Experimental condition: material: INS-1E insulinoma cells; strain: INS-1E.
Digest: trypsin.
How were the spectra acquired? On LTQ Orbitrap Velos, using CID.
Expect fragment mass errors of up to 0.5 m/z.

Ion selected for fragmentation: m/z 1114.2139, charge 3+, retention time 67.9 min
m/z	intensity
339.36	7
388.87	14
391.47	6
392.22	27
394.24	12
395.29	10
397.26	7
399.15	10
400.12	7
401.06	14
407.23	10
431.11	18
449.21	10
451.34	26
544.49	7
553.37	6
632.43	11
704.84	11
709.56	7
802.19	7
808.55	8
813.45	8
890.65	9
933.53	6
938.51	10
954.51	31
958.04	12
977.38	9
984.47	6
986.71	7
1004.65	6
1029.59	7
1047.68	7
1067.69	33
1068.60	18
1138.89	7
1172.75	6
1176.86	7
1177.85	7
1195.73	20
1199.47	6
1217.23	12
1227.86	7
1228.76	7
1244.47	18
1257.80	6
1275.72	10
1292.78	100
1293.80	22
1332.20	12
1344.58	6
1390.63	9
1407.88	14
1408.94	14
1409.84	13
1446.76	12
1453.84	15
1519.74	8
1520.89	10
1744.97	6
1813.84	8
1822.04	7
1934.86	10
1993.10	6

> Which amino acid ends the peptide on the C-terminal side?
K = lysine.

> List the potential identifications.
[Acetyl]-M[Oxidation]DSGFGSDFGGTGGGK[iTRAQ8plex]LDPGAIM[Oxidation]EQVK[iTRAQ8plex] (prob. 0.99)

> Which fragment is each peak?
b3+ at 392.22 | b4-H2O+ at 431.11 | b4+ at 449.21 | y1+ at 451.34 | y5+ at 954.51 | y12++ at 977.38 | b9-H2O+ at 984.47 | y6+ at 1067.69 | y6+ 13C at 1068.60 | y7+ at 1138.89 | y8-H2O+ at 1177.85 | y8+ at 1195.73 | b12-H2O+ at 1199.47 | y9-NH3+ at 1275.72 | y9+ at 1292.78 | y9+ 13C at 1293.80 | b24++ at 1332.20 | y10+ at 1407.88 | y10+ 13C at 1408.94 | y23++ at 1446.76 | y11+ at 1520.89 | y13-NH3+ at 1993.10